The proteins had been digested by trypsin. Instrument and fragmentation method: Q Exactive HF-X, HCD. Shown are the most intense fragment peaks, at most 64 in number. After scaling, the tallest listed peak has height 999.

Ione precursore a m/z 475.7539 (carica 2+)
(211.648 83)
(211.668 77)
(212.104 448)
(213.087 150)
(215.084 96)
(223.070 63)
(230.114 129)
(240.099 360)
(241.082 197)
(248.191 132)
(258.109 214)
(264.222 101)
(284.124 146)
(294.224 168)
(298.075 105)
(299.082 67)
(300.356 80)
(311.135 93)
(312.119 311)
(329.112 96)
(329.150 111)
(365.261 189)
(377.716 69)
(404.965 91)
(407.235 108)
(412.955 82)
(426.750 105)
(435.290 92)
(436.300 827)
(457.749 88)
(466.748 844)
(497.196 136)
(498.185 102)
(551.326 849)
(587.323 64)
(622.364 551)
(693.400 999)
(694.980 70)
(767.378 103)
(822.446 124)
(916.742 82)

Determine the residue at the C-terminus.
R, arginine.

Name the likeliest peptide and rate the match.
QEAADAALR[Label:13C(6)]
How sure: high, 99%

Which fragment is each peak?
a2 230.114
b2-H2O 240.099
b2-NH3 241.082
b2 258.109
y2 294.224
b3-H2O 311.135
b3-NH3 312.119
b3 329.150
y3 365.261
y4 436.300
p-H2O++ 466.748
b5-H2O 497.196
b5-NH3 498.185
y5 551.326
y6 622.364
y7 693.400
y8 822.446

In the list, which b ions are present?
b2 and b3.

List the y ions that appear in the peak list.
y2, y3, y4, y5, y6, y7 and y8.

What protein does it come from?
Double-stranded RNA-specific adenosine deaminase (ADAR, P55265), residues 782 to 790.

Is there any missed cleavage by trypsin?
None were missed.